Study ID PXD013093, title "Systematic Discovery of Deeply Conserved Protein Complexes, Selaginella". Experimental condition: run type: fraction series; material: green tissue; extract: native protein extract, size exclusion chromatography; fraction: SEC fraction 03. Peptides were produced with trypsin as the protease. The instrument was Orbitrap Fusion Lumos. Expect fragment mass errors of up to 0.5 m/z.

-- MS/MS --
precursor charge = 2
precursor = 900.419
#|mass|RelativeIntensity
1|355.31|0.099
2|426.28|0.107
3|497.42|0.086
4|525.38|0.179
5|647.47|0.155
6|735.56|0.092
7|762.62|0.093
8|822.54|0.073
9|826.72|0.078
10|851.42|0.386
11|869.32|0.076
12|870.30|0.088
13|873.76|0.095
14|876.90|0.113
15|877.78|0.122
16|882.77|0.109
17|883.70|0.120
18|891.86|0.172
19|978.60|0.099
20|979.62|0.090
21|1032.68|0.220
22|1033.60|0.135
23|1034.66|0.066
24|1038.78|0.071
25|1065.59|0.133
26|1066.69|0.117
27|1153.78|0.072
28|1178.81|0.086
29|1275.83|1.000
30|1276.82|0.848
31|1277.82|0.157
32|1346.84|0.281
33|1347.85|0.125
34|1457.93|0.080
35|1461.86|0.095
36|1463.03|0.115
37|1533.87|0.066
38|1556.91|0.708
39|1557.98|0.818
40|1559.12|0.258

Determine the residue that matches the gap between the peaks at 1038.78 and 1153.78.
For a gap of 115.00, the match is aspartate (D), with residue mass 115.03.

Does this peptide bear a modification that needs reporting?
No, none to report.

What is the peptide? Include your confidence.
- VPAADAPLSTDDSSNDPK (secure)

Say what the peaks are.
* 497.42 = a6
* 525.38 = b6
* 647.47 = y6
* 735.56 = b8
* 762.62 = y7
* 822.54 = b9
* 891.86 = prec-H2O 2+
* 978.60 = y9
* 1038.78 = b11
* 1065.59 = y10
* 1153.78 = b12
* 1178.81 = y11
* 1275.83 = y12
* 1276.82 = y12 13C
* 1346.84 = y13
* 1347.85 = y13 13C
* 1461.86 = y14
* 1556.91 = b16
* 1557.98 = b16 13C

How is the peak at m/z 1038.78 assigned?
m/z 1038.78: b11, the first 11 residues (VPAADAPLSTD), charge 1+.